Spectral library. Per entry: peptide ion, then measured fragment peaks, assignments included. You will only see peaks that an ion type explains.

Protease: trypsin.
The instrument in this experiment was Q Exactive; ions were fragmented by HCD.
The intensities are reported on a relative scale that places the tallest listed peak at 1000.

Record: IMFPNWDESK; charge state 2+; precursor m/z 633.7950
[102.055]=67 = immonium E
[104.053]=77 = immonium M
[120.081]=536 = immonium F
[129.102]=237 = y1-H2O
[130.086]=83 = y1-NH3
[147.113]=146 = y1
[159.091]=46 = immonium W
[212.103]=154 = internal PN
[216.134]=22 = y2-H2O
[217.137]=1000 = a2
[234.144]=119 = y2
[245.076]=31 = internal DE
[245.131]=511 = b2
[301.129]=23 = internal NW
[345.176]=49 = y3-H2O
[363.187]=52 = y3
[398.181]=45 = internal PNW
[438.198]=214 = y7²⁺
[478.213]=84 = y4
[511.732]=56 = y8²⁺
[513.208]=94 = internal PNWD
[642.251]=49 = internal PNWDE
[664.292]=122 = y5
[761.312]=28 = y6-NH3
[778.335]=120 = y6
[857.376]=25 = y7-H2O
[858.364]=25 = y7-NH3
[875.387]=523 = y7
[1022.455]=202 = y8
[1153.496]=42 = y9
Posterior probability: 0.99

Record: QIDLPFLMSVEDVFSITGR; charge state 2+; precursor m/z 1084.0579
[175.119]=73 = y1
[183.149]=70 = internal LP-CO
[211.144]=61 = internal LP
[214.155]=261 = a2
[217.133]=196 = internal PF-CO
[224.139]=49 = b2-H2O
[225.123]=146 = b2-NH3
[229.118]=36 = internal ID
[232.140]=59 = y2
[235.107]=49 = internal FS
[242.149]=146 = b2
[245.128]=215 = internal PF
[326.171]=40 = internal DLP
[333.188]=132 = y3
[339.166]=454 = b3-H2O
[340.150]=225 = b3-NH3
[342.202]=31 = internal IDL
[357.176]=502 = b3
[358.212]=228 = internal LPF
[442.265]=60 = a4
[446.272]=33 = y4
[452.250]=168 = b4-H2O
[470.261]=100 = b4
[489.252]=38 = internal PFLM
[533.304]=120 = y5
[553.276]=32 = y10-NH3²⁺
[680.374]=97 = y6
[696.370]=29 = b6-H2O
[697.353]=54 = b6-NH3
[714.384]=40 = b6
[779.439]=268 = y7
[894.467]=146 = y8
[1023.510]=134 = y9
[1075.554]=90 = p-NH3²⁺
[1122.580]=91 = y10
[1209.609]=312 = y11
[1340.650]=329 = y12
[1341.654]=342 = y12 13C
[1453.734]=150 = y13
[1600.807]=71 = y14
[1601.807]=123 = y14 13C
[1679.852]=44 = y15-H2O
[1697.856]=644 = y15
[1698.858]=1000 = y15 13C
[1810.937]=33 = y16
[1811.943]=59 = y16 13C
[1925.960]=69 = y17
[1926.967]=148 = y17 13C
Posterior probability: 0.99

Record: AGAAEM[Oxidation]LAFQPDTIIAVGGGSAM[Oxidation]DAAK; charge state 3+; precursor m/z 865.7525
[185.128]=89 = internal LA
[200.103]=62 = b3
[213.087]=174 = internal PD
[215.139]=210 = internal TI
[226.118]=70 = internal QP
[276.134]=64 = internal FQ
[289.186]=93 = y3
[296.124]=596 = internal PDT-H2O
[314.134]=370 = internal PDT
[400.182]=64 = b5
[404.213]=109 = y4
[427.218]=95 = internal PDTI
[540.304]=70 = internal PDTII
[547.217]=90 = b6
[551.248]=81 = y5
[611.339]=79 = internal PDTIIA
[622.285]=70 = y6
[642.289]=62 = b7-H2O
[660.300]=466 = b7
[702.342]=99 = y8-CH4SO
[709.316]=93 = y7
[731.336]=274 = b8
[759.362]=218 = y9-CH4SO
[766.338]=143 = y8
[816.383]=540 = y10-CH4SO
[823.360]=372 = y9
[878.407]=269 = b9
[880.381]=1000 = y10
[915.452]=190 = y11-CH4SO
[942.466]=67 = b10-CH4SO
[979.450]=324 = y11
[986.488]=170 = y12-CH4SO
[989.445]=77 = b10-NH3
[1006.465]=740 = b10
[1050.486]=261 = y12
[1099.575]=72 = y13-CH4SO
[1163.571]=116 = y13
[1301.582]=244 = b13-H2O
[1319.592]=172 = b13
[1432.677]=113 = b14
Posterior probability: 0.99

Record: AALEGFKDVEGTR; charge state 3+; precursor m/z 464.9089
[102.055]=143 = immonium E
[115.087]=1000 = a2
[120.081]=532 = immonium F
[143.081]=630 = b2
[157.133]=316 = internal AL-CO
[158.092]=81 = y1-NH3
[169.061]=53 = internal EG-H2O
[175.119]=272 = y1
[177.102]=209 = internal GF-CO
[185.128]=157 = internal AL
[187.071]=107 = internal EG
[201.123]=62 = internal VE-CO
[205.097]=49 = internal GF
[215.139]=372 = internal LE-CO
[229.118]=42 = internal VE
[243.134]=261 = internal LE
[256.165]=125 = b3
[276.170]=104 = y2
[300.155]=137 = internal LEG
[333.188]=494 = y3
[350.689]=68 = b7-NH3²⁺
[394.201]=60 = y7-NH3²⁺
[402.714]=322 = y7²⁺
[444.219]=50 = y4-H2O
[448.219]=69 = internal GFKD
[462.230]=368 = y4
[476.248]=80 = y8²⁺
[504.759]=485 = y9²⁺
[560.275]=437 = y10-H2O²⁺
[561.301]=390 = y5
[569.280]=419 = y10²⁺
[625.822]=257 = y11²⁺
[658.316]=51 = y6-H2O
[661.340]=157 = y12²⁺
[676.326]=858 = y6
[804.420]=327 = y7
[951.491]=51 = y8
[1008.510]=177 = y9
[1137.553]=52 = y10
Posterior probability: 0.99